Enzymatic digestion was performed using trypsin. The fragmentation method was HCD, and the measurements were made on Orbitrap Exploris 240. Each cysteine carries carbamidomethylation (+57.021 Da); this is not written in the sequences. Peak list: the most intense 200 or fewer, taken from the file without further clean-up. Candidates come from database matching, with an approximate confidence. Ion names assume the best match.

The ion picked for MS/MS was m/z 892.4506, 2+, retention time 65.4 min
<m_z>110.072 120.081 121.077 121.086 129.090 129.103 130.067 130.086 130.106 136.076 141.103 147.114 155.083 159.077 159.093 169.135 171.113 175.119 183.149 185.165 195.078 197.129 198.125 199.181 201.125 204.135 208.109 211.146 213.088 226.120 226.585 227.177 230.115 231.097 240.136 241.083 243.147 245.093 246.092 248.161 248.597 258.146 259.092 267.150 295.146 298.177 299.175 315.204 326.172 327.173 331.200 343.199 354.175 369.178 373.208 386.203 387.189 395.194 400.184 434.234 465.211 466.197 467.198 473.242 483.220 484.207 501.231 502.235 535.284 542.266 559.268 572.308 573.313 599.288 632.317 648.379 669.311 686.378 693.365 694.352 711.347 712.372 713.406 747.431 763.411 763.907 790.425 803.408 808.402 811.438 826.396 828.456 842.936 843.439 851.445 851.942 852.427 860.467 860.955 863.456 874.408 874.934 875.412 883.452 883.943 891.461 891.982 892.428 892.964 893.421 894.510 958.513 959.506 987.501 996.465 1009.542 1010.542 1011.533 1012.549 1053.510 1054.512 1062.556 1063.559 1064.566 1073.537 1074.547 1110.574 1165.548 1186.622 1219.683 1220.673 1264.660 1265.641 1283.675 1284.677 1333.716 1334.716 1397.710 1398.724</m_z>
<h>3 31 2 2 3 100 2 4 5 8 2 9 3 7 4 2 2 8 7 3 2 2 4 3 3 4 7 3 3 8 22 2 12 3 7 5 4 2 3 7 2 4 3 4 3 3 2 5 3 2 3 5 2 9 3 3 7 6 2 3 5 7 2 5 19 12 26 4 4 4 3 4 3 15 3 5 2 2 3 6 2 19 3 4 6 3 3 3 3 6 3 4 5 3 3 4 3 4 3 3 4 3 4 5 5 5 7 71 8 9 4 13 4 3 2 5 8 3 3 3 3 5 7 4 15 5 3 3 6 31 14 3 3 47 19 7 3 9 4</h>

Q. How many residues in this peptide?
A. Peptide length = 15 residues.

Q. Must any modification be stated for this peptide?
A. Yes, the peptide has oxidation on M13.

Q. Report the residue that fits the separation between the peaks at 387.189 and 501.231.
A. The step is 114.042; asparagine (N) has residue mass 114.043 and matches it.

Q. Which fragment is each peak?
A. 147.114 y1, 248.161 y2, 395.194 y3, 542.266 y4, 599.288 y5, 712.372 y6, 811.438 y7, 958.513 y8, 1073.537 y9, 1186.622 y10, 1283.675 y11, 1397.710 y12, 763.411 y13++, 259.092 b2, 387.189 b3, 501.231 b4, 826.396 b7, 129.103 y1-H2O, 130.086 y1-NH3, 331.200 y3-CH4SO, 894.510 y8-CH4SO, 1009.542 y9-CH4SO, 1219.683 y11-CH4SO, 1333.716 y12-CH4SO, 241.083 b2-H2O, 369.178 b3-H2O, 483.220 b4-H2O, 484.207 b4-NH3, 693.365 b6-H2O, 231.097 a2, 883.452 precursor-H2O++, 883.943 precursor-NH3++, 171.113 int. LG, 183.149 int. PI-CO, 211.146 int. PI, 240.136 int. EK-H2O, 243.147 int. KN, 258.146 int. EK, 326.172 int. PID, 473.242 int. PIDF, 572.308 int. PIDFV, 120.081 immonium F, 121.086 immonium F 13C, 130.106 y1-H2O 13C, 502.235 b4 13C, 573.313 int. PIDFV 13C, 763.907 y13++ 13C, 1074.547 y9 13C, 1284.677 y11 13C, 1334.716 y12-CH4SO 13C, 1398.724 y12 13C

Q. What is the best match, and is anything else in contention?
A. EEKNPIDFVLGFM(+15.99)TK, firm

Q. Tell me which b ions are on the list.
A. b2, b3, b4 and b7.